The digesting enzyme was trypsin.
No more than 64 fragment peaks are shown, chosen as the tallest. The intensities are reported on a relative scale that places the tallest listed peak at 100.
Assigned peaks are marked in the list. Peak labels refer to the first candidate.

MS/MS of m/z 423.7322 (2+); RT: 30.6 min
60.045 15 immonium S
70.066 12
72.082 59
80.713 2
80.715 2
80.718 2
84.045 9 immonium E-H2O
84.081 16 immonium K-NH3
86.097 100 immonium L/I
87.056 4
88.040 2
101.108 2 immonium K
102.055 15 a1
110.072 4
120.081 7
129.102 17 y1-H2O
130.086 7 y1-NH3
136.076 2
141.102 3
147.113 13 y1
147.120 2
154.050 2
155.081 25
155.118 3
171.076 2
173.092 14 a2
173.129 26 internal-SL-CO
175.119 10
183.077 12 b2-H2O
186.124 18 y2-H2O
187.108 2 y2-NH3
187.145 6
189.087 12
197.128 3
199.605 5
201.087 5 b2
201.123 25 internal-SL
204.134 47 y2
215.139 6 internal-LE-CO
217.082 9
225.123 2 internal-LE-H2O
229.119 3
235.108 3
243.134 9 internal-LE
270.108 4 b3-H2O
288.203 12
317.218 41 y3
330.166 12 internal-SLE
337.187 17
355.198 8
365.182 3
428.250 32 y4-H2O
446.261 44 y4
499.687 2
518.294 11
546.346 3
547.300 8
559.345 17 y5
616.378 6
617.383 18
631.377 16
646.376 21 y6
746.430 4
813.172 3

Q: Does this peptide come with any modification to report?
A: None to report.

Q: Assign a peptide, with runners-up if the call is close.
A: EASLELGK (prob. 0.99)

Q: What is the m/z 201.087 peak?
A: That's b2 at m/z 201.087, in other words the first 2 residues (EA), charge 1+.

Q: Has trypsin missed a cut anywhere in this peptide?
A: No site was missed.

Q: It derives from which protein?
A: palmitoyl-protein hydrolase (SmLPLH, O18501), residues 100 to 107 (shared; other genes: 3).